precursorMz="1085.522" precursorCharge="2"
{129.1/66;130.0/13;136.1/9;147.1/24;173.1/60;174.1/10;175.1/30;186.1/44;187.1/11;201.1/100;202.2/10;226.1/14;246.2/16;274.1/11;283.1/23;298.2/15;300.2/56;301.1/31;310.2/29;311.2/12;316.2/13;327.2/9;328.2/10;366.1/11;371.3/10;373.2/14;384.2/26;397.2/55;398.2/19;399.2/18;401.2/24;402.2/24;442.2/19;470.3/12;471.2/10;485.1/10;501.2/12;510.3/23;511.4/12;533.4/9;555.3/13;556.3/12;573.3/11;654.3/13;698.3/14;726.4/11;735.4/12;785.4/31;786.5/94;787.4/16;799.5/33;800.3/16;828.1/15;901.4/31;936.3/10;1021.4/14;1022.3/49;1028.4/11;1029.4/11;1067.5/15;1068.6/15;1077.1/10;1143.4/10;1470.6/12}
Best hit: SIVTDGKPQTDNDTGMISYK (prob. 0.99)
Formula: C91H148N24O35S
Matched intensity: 43%
Bond coverage: 13 of 19
Neutral mass: 2169.029 Da
Fragment assignments: {"147.1": "y1", "310.2": "y2", "397.2": "y3", "510.3": "y4", "698.3": "y6", "1028.4": "y9", "1143.4": "y10", "735.4": "y13^2+", "828.1": "y15^2+", "201.1": "b2", "300.2": "b3", "401.2": "b4", "573.3": "b6", "129.1": "y1-H2O", "555.3": "b6-H2O", "173.1": "a2", "373.2": "a4", "799.5": "y7 or y14^2+", "136.1": "immonium Y", "398.2": "y3 isotope"}

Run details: The sample was taken from Salmonella phage SPN3US. Conditions of this sample: material: cells; medium: M9CA medium with glucose. Digestion enzyme: trypsin. The measurements were made on Orbitrap Fusion Lumos. Fragment tolerance: 0.5 m/z.